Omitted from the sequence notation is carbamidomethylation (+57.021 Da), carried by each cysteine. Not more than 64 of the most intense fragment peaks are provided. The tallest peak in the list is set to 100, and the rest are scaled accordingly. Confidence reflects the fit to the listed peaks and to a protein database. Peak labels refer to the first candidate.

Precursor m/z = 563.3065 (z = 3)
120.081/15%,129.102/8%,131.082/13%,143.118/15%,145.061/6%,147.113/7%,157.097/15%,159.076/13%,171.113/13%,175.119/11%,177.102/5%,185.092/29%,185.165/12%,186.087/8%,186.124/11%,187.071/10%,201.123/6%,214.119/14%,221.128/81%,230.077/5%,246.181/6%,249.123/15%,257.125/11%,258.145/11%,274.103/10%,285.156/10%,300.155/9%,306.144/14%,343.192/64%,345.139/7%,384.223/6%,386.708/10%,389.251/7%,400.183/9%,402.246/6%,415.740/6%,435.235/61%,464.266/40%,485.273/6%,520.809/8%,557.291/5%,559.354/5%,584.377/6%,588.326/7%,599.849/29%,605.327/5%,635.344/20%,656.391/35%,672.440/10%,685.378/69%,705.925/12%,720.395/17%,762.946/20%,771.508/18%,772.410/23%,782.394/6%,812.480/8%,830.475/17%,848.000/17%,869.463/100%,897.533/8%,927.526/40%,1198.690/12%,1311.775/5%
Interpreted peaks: 175.119 y1, 389.251 y3, 605.327 y5, 830.475 y7, 415.740 y7(2+), 927.526 y8, 464.266 y8(2+), 520.809 y9(2+), 635.344 y12(2+), 720.395 y14(2+), 249.123 b2, 306.144 b3, 186.124 y3-18(2+), 221.128 a2, 230.077 int(GGD), 285.156 int(GIGG), 120.081 Imm-F
Suggested sequence: TFGIGGDLPPKTDLTR, 0.99
Modified residues: none
Precursor error: +2.1 ppm
Explained intensity: 29%
Cleavages seen: 9 of 15
Source protein: 60S ribosomal protein L8 (A0A0F7SPL4)
Protein positions: 35-50
Protein's organism: Phaffia rhodozyma
Neutral mass: 1686.898 Da
Probably mixed in: SGLPSPWQVR/2 at m/z 563.81, with 145.061 b2, 258.145 b3, 402.246 y3, 588.326 y4, 685.378 y5, 772.410 y6, 869.463 y7

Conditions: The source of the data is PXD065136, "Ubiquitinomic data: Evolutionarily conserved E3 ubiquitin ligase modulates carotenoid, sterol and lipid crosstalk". Species of origin: Phaffia rhodozyma. Protease: trypsin. Instrument used: Q Exactive HF-X. Fragmentation used: HCD.